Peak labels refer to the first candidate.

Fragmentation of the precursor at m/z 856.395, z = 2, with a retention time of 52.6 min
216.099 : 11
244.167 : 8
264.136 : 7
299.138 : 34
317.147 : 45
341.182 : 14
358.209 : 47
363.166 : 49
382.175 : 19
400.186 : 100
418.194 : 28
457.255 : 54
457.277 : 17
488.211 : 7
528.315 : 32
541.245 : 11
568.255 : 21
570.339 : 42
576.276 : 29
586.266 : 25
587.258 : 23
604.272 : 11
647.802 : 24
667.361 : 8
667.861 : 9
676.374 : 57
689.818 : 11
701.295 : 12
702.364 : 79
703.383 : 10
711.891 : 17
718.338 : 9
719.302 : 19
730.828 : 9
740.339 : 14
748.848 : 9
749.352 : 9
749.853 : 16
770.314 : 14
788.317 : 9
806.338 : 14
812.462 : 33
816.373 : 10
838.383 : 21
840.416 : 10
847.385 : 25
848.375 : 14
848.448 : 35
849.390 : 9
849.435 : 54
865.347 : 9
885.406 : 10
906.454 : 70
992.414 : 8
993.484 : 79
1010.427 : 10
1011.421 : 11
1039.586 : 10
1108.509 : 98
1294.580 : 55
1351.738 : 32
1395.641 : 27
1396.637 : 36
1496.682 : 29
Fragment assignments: {"244.167": "y2 +PK", "358.209": "y3 +N", "457.277": "y4 +V", "528.315": "y5 +A", "702.364": "y6 +C[Propionamide]", "849.435": "y7 +F", "906.454": "y8 +G", "993.484": "y9 +S", "1108.509": "y10 +D", "1294.580": "y11 +W", "647.802": "y11++", "1395.641": "y12 +T", "1496.682": "y13 +T", "748.848": "y13++", "216.099": "b2 +SQ", "317.147": "b3 +T", "418.194": "b4 +T", "604.272": "b5 +W", "719.302": "b6 +D", "806.338": "b7 +S", "1010.427": "b9 +GF", "341.182": "y3-NH3", "689.818": "y12-NH3++", "740.339": "y13-NH3++", "299.138": "b3-H2O", "400.186": "b4-H2O", "586.266": "b5-H2O", "701.295": "b6-H2O", "788.317": "b7-H2O", "992.414": "b9-H2O", "576.276": "a5", "847.385": "parent-H2O++", "749.352": "y13++ M+1", "749.853": "y13++ M+2", "1011.421": "b9 M+1", "1396.637": "y12 M+1"}
Top hit: SQTTWDSGFC[Propionamide]AVNPK (high)
Formula: C74H110N20O25S
Calculated monoisotopic mass: 1710.7672 Da
Matched intensity: 67%
Backbone bonds with an ion: 12 of 14
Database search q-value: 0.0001
Protein match: Coronin-1A (CORO1A, P31146)
Neutral mass: 1710.775 Da
Specificity: one end was not made by the enzyme
Order not shown by the fragments: S1-Q2, P14-K15

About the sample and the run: Source organism: Homo sapiens. The sample: material: cerebral cortex; clinical group: Alzheimer disease; extract: sarkosyl-insoluble fraction. Proteins were proteolysed with trypsin. Instrument = timsTOF Pro.